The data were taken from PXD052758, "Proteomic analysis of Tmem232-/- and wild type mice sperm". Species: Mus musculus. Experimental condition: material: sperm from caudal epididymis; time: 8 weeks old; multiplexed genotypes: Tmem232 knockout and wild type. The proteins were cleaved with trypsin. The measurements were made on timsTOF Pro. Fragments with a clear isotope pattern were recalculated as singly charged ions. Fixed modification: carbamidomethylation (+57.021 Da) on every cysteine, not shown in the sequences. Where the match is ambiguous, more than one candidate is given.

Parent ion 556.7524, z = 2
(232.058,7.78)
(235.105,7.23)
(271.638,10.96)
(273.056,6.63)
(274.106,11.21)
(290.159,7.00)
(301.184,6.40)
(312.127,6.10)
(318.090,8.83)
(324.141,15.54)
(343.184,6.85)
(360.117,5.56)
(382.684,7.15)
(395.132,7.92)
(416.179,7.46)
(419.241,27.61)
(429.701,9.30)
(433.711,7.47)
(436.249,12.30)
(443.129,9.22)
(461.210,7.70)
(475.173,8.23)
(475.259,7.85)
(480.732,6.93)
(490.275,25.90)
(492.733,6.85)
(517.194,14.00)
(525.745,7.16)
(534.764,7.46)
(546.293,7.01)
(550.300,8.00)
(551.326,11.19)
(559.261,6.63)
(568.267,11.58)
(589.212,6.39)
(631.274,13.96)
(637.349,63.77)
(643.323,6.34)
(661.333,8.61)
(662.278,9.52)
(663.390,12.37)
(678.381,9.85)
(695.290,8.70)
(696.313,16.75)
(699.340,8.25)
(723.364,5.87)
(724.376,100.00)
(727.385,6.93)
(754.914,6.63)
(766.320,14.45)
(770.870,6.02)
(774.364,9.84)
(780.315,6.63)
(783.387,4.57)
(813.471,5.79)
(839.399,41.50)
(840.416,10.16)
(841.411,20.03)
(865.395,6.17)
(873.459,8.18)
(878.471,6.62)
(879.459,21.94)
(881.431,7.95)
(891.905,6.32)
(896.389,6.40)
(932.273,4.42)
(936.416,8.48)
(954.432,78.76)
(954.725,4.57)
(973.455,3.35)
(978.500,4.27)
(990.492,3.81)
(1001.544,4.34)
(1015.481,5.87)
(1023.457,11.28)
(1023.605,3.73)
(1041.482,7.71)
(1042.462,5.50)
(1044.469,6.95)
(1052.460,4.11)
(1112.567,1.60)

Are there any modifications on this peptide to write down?
Nope.

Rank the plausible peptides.
ASDDSFAMIR
Reliability: confident, 99%

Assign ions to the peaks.
* 724.376 = y6
* 954.432 = y8
* 637.349 = y5
* 839.399 = y7
* 419.241 = y3
* 490.275 = y4
* 1023.457 = y9-H2O
* 274.106 = b3
* 318.090 = internal SDD
* 936.416 = y8-H2O
* 1041.482 = y9

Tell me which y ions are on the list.
y3, y4, y5, y6, y7, y8 and y9.

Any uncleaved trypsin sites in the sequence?
Zero missed sites.

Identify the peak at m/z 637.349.
The peak at m/z 637.349 is y5: the last 5 residues (FAMIR), charge 1+.